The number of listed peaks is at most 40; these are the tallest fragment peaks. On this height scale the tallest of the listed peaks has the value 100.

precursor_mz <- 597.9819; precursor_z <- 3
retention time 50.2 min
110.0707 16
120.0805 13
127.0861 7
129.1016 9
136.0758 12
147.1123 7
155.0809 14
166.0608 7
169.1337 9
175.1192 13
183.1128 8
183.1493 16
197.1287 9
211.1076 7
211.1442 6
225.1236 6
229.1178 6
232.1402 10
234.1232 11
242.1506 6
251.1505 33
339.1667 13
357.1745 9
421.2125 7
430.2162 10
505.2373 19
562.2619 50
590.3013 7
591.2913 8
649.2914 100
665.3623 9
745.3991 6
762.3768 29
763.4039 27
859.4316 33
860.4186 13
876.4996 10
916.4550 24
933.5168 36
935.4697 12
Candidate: LHPVTGTGLGPLSGGSEGR
Confidence in the match: secure, 99%
Alternatives: none in contention
Molecular formula: C76H126N24O26
Theoretical neutral mass: 1790.9275 Da
Precursor mass error: -2.0 ppm
Intensity explained: 75%
Cleavages seen: 10 of 18
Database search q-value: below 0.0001
From protein: Amino acid transporter transmembrane domain-containing protein (TGME49_309910, S8EV35)
Location: 205-223
Peak assignments:
y7 649.2914
y6 562.2619
b10 933.5168
y9 859.4316
b2 251.1505
y8 762.3768
b8 763.4039
y10 916.4550
y5 505.2373
immonium H 110.0707
int PL-CO 183.1493
int GP 155.0809
y1 175.1192
y2 232.1402
y9++ 430.2162
b9 876.4996
int PV 197.1287
int PV-CO 169.1337
y9-H2O++ 421.2125
int GP-CO 127.0861
b8-H2O 745.3991
int PL 211.1442

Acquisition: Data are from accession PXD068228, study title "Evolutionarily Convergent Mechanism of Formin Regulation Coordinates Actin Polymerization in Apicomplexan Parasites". Sample organism: Toxoplasma gondii ME49. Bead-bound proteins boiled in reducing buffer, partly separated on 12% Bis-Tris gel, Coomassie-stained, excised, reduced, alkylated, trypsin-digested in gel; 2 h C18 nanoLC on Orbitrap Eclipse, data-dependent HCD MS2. Recorded for this sample: strain: ME49; extract: in-gel tryptic digest. The sample was digested using trypsin. Mass spectrometer used: Orbitrap Eclipse.